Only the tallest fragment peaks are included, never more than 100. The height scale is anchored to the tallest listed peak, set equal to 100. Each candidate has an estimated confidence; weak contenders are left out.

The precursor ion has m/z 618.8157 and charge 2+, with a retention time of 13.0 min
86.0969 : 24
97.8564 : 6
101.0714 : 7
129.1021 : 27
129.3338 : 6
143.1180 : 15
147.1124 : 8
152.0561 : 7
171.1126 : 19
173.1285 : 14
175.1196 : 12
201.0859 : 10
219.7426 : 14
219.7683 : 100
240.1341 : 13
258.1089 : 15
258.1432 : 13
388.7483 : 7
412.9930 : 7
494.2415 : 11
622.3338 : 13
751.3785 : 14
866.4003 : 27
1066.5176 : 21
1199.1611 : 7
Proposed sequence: VASIDEKMSTR
P(correct): 0.99
Modified residues: none
Formula: C50H89N15O19S
Precursor mass error: -0.9 ppm
Matched intensity: 44%
Bond coverage: 7 of 10
Protein's organism: Saccharomyces cerevisiae
Stretches of unproven order: V1-A2, M8-T10
What each peak is: 86.0969 -> immonium L/I | 143.1180 -> a(2) | 171.1126 -> b(2) | 175.1196 -> y(1) | 240.1341 -> b(3)-H2O | 258.1432 -> b(3) | 494.2415 -> y(4) | 622.3338 -> y(5) | 751.3785 -> y(6) | 866.4003 -> y(7) | 1066.5176 -> y(9)

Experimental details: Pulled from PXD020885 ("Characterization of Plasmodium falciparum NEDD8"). Species sampled: Saccharomyces cerevisiae. Experimental condition: strain: BY4741; material: anti-HA immunoprecipitate of cell lysate; genotype: rub1 deletion expressing HA-tagged yeast Rub1; treatment: anti-HA immunoprecipitation; medium: YPD; extract: in-gel tryptic digest. The digest was prepared with trypsin. Instrument used: Q Exactive HF. Fragmentation used: HCD.